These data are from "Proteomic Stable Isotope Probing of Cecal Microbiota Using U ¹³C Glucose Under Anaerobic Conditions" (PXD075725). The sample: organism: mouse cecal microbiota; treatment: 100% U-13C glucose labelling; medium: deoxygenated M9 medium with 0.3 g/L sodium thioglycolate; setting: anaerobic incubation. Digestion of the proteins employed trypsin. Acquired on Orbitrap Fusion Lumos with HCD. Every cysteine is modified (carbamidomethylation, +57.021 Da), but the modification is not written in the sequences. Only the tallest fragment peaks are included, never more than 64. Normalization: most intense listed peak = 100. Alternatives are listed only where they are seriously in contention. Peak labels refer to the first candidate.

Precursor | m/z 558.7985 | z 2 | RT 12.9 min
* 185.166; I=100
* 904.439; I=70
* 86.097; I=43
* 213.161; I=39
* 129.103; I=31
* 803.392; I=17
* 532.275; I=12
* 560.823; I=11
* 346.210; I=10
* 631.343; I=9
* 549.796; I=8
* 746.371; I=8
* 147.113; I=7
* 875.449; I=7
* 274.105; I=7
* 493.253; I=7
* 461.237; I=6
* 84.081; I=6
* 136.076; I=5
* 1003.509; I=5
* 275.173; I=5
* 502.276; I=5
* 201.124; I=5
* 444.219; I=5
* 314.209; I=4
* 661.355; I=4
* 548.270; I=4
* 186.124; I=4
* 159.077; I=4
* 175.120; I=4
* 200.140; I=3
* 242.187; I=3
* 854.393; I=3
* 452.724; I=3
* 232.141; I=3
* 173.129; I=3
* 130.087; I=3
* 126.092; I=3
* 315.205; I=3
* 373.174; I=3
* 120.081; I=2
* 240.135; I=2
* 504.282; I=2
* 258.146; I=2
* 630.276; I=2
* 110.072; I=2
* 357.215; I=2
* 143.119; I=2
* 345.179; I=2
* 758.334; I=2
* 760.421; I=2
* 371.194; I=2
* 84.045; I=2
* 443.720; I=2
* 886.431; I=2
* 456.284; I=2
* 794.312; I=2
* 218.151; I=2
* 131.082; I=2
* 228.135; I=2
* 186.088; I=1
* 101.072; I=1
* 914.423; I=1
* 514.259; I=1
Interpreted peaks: 147.113: y1 | 218.151: y2 | 631.343: y6 | 746.371: y7 | 803.392: y8 | 904.439: y9 | 452.724: y9++ | 1003.509: y10 | 213.161: b2 | 314.209: b3 | 129.103: y1-H2O | 130.087: y1-NH3 | 200.140: y2-H2O | 201.124: y2-NH3 | 886.431: y9-H2O | 443.720: y9-H2O++ | 493.253: y10-H2O++ | 185.166: a2 | 549.796: precursor-H2O++ | 131.082: internal-TG-CO | 159.077: internal-TG | 240.135: internal-VTG-H2O | 258.146: internal-VTG | 274.105: internal-TGD | 373.174: internal-VTGD | 84.081: Imm-K-NH3 | 86.097: Imm-L/I
Best candidate: IVTGDTPNTAK - confident, 99%
Molecular formula: C47H81N13O18; Theoretical neutral mass: 1115.5823 Da; Error: +0.2 ppm; Intensity explained: 75%; Bonds covered: 7 of 10; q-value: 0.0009; Residues the ladder does not order: T6-T9